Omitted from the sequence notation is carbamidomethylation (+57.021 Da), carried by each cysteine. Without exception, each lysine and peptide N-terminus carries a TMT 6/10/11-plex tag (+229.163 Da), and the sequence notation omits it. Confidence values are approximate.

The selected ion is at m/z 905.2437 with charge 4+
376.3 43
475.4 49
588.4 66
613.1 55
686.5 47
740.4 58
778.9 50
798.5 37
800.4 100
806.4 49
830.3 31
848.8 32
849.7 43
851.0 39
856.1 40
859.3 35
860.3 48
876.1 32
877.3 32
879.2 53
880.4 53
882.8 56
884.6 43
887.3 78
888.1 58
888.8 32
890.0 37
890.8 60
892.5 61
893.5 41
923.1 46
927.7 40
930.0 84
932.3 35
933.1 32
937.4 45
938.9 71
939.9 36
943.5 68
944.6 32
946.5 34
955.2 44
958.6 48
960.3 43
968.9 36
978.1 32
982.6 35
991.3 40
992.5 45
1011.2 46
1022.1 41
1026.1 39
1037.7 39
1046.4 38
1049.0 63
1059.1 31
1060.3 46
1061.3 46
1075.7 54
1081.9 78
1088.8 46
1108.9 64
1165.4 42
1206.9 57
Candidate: DGSVPLLAEIFAGGCAGGSQVIFTNPLEIVK
Confidence: fairly high
Chemical formula: C158[13C]8H267N37[15N]2O48S
Calculated monoisotopic mass: 3616.9581 Da
Precursor mass error: -3.4 ppm
Explained intensity: 19%
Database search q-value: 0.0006
From protein: Electrogenic aspartate/glutamate antiporter SLC25A13, mitochondrial (Slc25a13, F1LZW6)
Position in protein: 424-454
Observed mass: 3616.946 Da
Interpreted peaks: y1 = 376.3; y2 = 475.4; y3 or b4 = 588.4; b6 = 798.5; b15^2+ or y13^2+ = 859.3; b17^2+ = 923.1; y6 = 927.7; b8 = 982.6; b20^2+ = 1059.1; y18^2+ = 1060.3; y19^2+ = 1088.8; b21^2+ = 1108.9; b22^2+ = 1165.4

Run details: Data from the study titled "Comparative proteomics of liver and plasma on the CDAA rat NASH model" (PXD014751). This one is from Rattus norvegicus. Sample conditions: strain: Han Wistar (RjHan:WI); time: 12 weeks on diet; diet: CDAA and CSAA animals mixed in one TMT plex. Digested with trypsin. Which instrument and fragmentation? Orbitrap Fusion Lumos and CID. Fragments were measured at unit resolution, so match them within 0.5 m/z.